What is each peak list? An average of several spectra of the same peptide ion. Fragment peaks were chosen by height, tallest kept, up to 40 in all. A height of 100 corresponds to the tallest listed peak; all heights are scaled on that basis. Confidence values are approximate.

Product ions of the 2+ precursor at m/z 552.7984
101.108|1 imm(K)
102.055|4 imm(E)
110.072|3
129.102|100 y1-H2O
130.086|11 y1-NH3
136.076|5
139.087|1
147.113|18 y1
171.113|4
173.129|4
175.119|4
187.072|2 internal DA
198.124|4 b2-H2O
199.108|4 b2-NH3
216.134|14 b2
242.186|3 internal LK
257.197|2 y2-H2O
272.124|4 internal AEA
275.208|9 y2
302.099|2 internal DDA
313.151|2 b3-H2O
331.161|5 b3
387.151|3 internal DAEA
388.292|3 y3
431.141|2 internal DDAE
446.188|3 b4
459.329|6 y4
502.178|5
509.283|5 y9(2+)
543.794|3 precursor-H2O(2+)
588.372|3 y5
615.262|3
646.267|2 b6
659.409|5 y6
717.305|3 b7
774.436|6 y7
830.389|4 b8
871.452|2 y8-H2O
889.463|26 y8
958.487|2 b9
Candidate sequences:
1) SKDDAEALKK (0.99)
Molecular formula: C46H81N13O18
Explained intensity: 90%
Backbone bonds with an ion: 9 of 9
Protein: Large ribosomal subunit protein bL12 (rplL, P0A7K2)
Residues: 100-109
Protein's organism: Escherichia coli
Residues the ladder does not order: none

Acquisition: Organism(s): Escherichia coli. Fragmentation: HCD.